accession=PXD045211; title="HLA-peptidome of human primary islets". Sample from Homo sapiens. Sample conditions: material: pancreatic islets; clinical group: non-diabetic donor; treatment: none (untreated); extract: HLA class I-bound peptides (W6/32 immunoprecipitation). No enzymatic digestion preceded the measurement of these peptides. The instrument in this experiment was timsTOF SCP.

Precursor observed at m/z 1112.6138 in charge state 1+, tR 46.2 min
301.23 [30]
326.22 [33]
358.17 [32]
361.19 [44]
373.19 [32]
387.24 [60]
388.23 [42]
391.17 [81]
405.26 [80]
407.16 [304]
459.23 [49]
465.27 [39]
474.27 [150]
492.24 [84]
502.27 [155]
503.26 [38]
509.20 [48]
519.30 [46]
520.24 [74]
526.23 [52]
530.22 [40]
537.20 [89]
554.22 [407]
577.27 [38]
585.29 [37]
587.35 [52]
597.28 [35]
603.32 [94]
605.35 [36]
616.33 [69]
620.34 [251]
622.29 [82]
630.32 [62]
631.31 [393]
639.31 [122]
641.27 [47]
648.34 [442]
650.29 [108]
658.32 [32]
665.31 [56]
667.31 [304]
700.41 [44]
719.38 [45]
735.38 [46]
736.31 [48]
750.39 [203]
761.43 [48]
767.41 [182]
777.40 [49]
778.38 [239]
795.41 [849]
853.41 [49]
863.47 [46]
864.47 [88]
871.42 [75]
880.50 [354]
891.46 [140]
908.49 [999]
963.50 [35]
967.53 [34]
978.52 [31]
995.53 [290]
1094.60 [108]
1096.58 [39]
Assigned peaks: 391.17 (int. NEF), 405.26 (b3), 407.16 (int. YNE), 465.27 (y4), 502.27 (b4-NH3), 519.30 (b4), 520.24 (int. IYNE), 554.22 (int. YNEF), 620.34 (a5), 630.32 (b5-H2O), 631.31 (b5-NH3), 648.34 (b5), 767.41 (a6), 777.40 (b6-H2O), 778.38 (b6-NH3), 795.41 (b6), 853.41 (y7-H2O), 871.42 (y7), 880.50 (a7), 891.46 (b7-NH3), 908.49 (b7), 967.53 (a8), 978.52 (b8-NH3), 995.53 (b8), 1094.60 (parent-H2O)
Leading candidate: KIYNEFISV
Estimated confidence: firm, 99%
Modifications: none; Molecular formula: C53H81N11O15; Precursor mass error: +13.6 ppm; Intensity explained: 69%; Backbone bonds with an ion: 7 of 8; Order not fixed by the main ion series: K1-I2